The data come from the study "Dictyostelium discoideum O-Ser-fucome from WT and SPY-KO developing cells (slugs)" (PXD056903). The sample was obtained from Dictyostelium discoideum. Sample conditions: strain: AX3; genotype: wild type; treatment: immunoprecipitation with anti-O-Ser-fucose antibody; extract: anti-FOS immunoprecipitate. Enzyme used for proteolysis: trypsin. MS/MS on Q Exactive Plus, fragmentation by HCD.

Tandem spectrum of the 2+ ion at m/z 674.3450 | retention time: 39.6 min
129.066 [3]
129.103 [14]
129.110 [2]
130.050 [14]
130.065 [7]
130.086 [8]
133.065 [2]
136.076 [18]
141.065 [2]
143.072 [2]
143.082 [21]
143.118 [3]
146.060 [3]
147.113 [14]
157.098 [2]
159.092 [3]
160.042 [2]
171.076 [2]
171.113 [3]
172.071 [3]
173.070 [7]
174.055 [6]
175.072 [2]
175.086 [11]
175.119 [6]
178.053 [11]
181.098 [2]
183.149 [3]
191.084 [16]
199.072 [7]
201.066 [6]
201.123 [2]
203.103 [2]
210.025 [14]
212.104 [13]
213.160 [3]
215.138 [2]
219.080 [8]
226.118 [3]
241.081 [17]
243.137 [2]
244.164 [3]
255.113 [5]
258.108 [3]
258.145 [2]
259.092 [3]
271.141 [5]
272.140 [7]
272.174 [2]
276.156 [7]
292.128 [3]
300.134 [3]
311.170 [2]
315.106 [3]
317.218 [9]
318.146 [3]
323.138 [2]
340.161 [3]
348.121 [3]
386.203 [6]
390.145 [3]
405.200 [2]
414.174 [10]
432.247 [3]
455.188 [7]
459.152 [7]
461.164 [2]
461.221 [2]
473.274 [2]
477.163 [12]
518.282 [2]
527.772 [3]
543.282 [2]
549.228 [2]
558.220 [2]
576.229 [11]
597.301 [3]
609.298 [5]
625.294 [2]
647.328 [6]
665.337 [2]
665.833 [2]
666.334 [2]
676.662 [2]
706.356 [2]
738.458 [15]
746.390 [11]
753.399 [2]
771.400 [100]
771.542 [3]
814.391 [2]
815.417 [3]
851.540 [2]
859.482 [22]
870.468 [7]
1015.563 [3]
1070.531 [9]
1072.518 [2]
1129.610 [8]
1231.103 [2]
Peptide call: SMNGVLVELEEK
Assignment confidence: 99%
Formula: C57H98N14O21S
Matched intensity: 24%
Bonds covered: 10 of 11
Taxon: Dictyostelium discoideum
Residues whose order the peaks leave open: S1-M2
Assignments: y7 859.482 | a2 191.084 | y1-H2O 129.103 | y1 147.113 | y6 746.390 | y10 1129.610 | y1-NH3 130.086 | b2 219.080 | y2 276.156 | b2-H2O 201.066 | y5 647.328 | internal NGV 271.141 | b4 390.145 | b3-H2O 315.106 | y9 1015.563 | y3 405.200 | y4 518.282 | y2-H2O 258.145 | p-NH3++ isotope 666.334 | p-NH3++ 665.833 | p-H2O++ 665.337 | b10 1072.518